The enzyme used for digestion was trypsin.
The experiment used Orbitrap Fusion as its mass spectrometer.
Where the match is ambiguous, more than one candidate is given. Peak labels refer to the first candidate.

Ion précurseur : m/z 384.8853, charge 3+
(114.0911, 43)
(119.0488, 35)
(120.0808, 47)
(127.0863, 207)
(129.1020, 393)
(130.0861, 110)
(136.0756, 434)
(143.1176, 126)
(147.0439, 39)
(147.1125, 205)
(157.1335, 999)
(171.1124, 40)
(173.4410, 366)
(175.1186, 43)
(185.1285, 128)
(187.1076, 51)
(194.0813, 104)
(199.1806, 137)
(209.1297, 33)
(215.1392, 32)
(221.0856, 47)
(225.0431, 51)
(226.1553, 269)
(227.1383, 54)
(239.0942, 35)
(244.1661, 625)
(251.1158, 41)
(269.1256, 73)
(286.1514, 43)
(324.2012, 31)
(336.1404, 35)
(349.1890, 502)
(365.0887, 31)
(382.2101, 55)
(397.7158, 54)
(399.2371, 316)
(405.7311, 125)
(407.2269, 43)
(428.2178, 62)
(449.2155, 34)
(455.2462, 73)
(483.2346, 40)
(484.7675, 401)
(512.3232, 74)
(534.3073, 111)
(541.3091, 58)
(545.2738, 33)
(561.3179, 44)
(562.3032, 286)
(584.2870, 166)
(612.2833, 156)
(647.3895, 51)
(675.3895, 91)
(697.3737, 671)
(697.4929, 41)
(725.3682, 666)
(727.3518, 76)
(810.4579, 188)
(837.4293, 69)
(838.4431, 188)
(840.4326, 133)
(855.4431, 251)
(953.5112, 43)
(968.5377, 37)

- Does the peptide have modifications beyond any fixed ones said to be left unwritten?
  Nope.

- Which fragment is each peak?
  147.1125 = y1 +K, 244.1661 = y2 +P, 407.2269 = y3 +Y, 855.4431 = y6 +ERY, 428.2178 = y6++, 968.5377 = y7 +I, 484.7675 = y7++, 541.3091 = y8++ +L, 185.1285 = b2 +AL, 455.2462 = b7++, 129.1020 = y1-H2O, 130.0861 = y1-NH3, 226.1553 = y2-H2O, 227.1383 = y2-NH3, 837.4293 = y6-H2O, 157.1335 = a2, 399.2371 = int. IER, 449.2155 = int. ERY, 483.2346 = int. RYY, 512.3232 = int. LIER, 562.3032 = int. IERY, 612.2833 = int. ERYY, 136.0756 = immonium Y

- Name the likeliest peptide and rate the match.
  1. ALIERYYPK (prob. 0.99)

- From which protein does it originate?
  Small ribosomal subunit protein eS17B (RPS17B, P14127), residues 15 to 23 (shared; other genes: 1).

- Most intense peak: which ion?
  m/z 157.1335, ion a2, the first 2 residues (AL), charge 1+, minus CO.

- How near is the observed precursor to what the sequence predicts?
  m/z calculated: 384.8852. Resulting error: +0.2 ppm.